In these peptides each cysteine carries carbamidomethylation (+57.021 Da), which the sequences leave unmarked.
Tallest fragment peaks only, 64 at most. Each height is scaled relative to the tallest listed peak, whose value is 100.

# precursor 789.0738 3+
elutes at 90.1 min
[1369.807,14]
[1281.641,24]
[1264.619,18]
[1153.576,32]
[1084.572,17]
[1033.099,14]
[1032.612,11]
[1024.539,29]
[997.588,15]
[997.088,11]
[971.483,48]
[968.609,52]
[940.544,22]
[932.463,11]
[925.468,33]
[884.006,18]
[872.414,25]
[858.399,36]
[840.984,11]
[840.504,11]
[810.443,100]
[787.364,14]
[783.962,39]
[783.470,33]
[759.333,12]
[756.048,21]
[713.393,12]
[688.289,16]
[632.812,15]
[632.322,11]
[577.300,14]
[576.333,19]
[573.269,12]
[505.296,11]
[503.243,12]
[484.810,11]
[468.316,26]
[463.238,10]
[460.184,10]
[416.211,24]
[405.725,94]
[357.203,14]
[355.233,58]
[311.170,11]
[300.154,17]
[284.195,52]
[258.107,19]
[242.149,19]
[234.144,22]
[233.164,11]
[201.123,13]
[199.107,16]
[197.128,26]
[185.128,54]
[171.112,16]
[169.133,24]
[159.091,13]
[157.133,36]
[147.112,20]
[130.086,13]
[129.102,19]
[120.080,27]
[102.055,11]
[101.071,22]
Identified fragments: immonium Q 101.071; immonium E 102.055; y1-H2O 129.102; y1-NH3 130.086; y1 147.112; int(AL-CO) 157.133; a2 169.133; int(PT-CO) 171.112; int(AL) 185.128; b2 197.128; int(PT) 199.107; y4-NH3²⁺ 201.123; y2 234.144; int(IQ) 242.149; int(QE) 258.107; int(PTT) 300.154; int(LIQ) 355.233; y7²⁺ 357.203; y8²⁺ 405.725; int(PTTC) 460.184; y9²⁺ 463.238; y5 505.296; int(PTTCL) 573.269; y6 576.333; y12-H2O²⁺ 632.322; y12-NH3²⁺ 632.812; y7 713.393; y21³⁺ 756.048; b7 787.364; y8 810.443; b8 858.399; y9 925.468; b9 971.483; y10 1024.539; b10 1084.572; y11 1153.576; y12-NH3 1264.619; y12 1281.641
Best match: VPTTCLDALIQEVDPHASALSK
Estimated probability: 0.99
Modified residues: only the fixed ones
Formula: C102H169N27O35S
Error: +0.0 ppm
Share of listed intensity explained: 66%
Backbone bonds with an ion: 15 of 21
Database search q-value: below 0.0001
Precursor neutral mass: 2364.200 Da
Order not fixed by the main ion series: T3-D7, S18-L20

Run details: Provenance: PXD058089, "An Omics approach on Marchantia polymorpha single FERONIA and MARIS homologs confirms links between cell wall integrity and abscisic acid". Taxonomy: Marchantia polymorpha. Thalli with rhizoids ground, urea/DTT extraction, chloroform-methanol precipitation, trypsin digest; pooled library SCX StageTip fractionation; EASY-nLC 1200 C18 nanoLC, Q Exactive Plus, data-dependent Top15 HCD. Recorded for this sample: run type: fraction series; material: thallus with rhizoids; pooled conditions: Tak-1, Tak-2, Mpfer-1, Mpmri-1; extract: strong cation exchange fractionation; fraction: SCX fraction 8. Protease used: trypsin. Peptides were fragmented with HCD and the spectra were recorded on Q Exactive Plus.